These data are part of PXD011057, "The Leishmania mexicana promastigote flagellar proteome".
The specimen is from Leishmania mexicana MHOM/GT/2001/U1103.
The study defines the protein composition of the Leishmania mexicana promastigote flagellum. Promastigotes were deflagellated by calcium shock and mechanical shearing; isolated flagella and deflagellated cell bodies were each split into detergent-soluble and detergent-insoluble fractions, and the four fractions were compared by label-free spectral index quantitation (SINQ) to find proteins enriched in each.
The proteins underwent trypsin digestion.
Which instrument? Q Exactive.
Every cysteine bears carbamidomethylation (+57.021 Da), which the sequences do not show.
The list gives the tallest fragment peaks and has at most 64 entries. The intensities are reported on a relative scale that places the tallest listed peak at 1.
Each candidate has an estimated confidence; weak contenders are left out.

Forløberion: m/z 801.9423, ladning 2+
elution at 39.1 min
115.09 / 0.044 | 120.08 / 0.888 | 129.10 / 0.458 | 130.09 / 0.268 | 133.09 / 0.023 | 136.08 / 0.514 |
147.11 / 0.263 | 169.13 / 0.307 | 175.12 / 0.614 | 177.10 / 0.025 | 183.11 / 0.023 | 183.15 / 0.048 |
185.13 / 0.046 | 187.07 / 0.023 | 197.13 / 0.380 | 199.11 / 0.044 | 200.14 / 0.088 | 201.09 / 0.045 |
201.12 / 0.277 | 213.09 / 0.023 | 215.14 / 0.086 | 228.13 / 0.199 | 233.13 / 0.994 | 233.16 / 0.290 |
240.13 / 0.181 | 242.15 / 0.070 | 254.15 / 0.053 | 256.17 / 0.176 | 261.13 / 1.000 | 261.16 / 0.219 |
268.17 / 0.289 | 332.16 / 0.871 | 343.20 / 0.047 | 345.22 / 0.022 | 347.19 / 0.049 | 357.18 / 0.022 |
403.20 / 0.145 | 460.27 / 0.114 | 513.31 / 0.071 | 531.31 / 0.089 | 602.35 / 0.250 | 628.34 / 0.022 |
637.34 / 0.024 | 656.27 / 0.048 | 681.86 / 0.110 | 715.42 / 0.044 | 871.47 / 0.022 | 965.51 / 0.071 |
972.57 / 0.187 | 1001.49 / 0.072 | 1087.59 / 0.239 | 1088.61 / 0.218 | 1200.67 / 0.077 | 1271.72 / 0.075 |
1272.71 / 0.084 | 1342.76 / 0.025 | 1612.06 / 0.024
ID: M[Oxidation]LAALN[Deamidated]GISLAALAEK
Assignment confidence: 99%
Modified residues: oxidation on M1 and deamidation on N6; Elemental formula: C70H123N17O23S; Precursor mass error: +0.1 ppm; Bond coverage: 10 of 15; Protein: Uncharacterized protein (LMXM_17_0010, E9ARC2); Organism: Leishmania mexicana; Residues whose order the peaks leave open: M1-L2, G7-L10, A14-E15
Peaks accounted for: [(129.10, "y1-H2O"), (130.09, "y1-NH3"), (147.11, "y1"), (183.11, "IS-H2O internal"), (185.13, "LA internal"), (197.13, "b2-CH4SO"), (201.09, "AE internal"), (201.12, "IS internal"), (233.13, "a2"), (256.17, "LAA internal"), (261.13, "b2"), (268.17, "b3-CH4SO"), (332.16, "b3"), (343.20, "SLAA internal"), (347.19, "y3"), (357.18, "ALN[Deamidated]G internal"), (403.20, "b4"), (460.27, "y4"), (513.31, "y5-H2O"), (531.31, "y5"), (602.35, "y6"), (972.57, "y10"), (1087.59, "y11"), (1200.67, "y12"), (1271.72, "y13"), (1272.71, "y13 iso1"), (1342.76, "y14")]